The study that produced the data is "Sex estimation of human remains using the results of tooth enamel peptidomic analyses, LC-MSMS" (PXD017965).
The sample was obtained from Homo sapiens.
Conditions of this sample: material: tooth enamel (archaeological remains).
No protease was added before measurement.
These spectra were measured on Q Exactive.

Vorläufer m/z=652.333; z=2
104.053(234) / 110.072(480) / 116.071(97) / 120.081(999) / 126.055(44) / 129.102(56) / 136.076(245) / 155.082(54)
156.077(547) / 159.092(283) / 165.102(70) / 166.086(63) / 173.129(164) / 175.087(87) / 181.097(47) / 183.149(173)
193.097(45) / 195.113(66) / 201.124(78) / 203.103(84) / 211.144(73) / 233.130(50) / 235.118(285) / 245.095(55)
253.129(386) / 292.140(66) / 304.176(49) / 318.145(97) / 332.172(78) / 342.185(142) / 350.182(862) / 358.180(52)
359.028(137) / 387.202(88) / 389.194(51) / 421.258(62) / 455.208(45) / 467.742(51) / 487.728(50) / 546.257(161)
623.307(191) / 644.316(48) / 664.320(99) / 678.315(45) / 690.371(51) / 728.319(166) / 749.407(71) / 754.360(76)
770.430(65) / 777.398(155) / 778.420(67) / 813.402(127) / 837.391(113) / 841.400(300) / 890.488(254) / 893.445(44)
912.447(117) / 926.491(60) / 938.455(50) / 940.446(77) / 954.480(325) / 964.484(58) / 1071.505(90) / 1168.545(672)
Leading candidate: SLWM[Oxidation]HGLLPPH [secure, 99%]
Modified residues: oxidation on M4 | Calculated mass: 1302.6543 Da | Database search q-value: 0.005 | Protein: Ameloblastin (AMBN, Q9NP70) | Organism: Homo sapiens | Observed mass: 1302.651 Da
Assigned peaks:
104.053(234) = immonium M / 110.072(480) = immonium H / 116.071(97) = ? / 120.081(999) = ? / 126.055(44) = ? / 129.102(56) = ? / 136.076(245) = ? / 155.082(54) = ?
156.077(547) = y1 / 159.092(283) = immonium W / 165.102(70) = ? / 166.086(63) = ? / 173.129(164) = a2 / 175.087(87) = ? / 181.097(47) = ? / 183.149(173) = ?
193.097(45) = ? / 195.113(66) = ? / 201.124(78) = b2 / 203.103(84) = ? / 211.144(73) = ? / 233.130(50) = ? / 235.118(285) = y2-H2O / 245.095(55) = ?
253.129(386) = y2 / 292.140(66) = ? / 304.176(49) = ? / 318.145(97) = ? / 332.172(78) = y3-H2O / 342.185(142) = ? / 350.182(862) = y3 / 358.180(52) = ?
359.028(137) = ? / 387.202(88) = b3 / 389.194(51) = ? / 421.258(62) = int HGLL / 455.208(45) = int M[Oxidation]HGL / 467.742(51) = ? / 487.728(50) = ? / 546.257(161) = ?
623.307(191) = ? / 644.316(48) = ? / 664.320(99) = b6-CH4SO / 678.315(45) = ? / 690.371(51) = ? / 728.319(166) = b6 / 749.407(71) = ? / 754.360(76) = ?
770.430(65) = y7 / 777.398(155) = ? / 778.420(67) = ? / 813.402(127) = a7 / 837.391(113) = ? / 841.400(300) = b7 / 890.488(254) = b8-CH4SO / 893.445(44) = ?
912.447(117) = ? / 926.491(60) = a8 / 938.455(50) = ? / 940.446(77) = ? / 954.480(325) = b8 / 964.484(58) = ? / 1071.505(90) = ? / 1168.545(672) = ?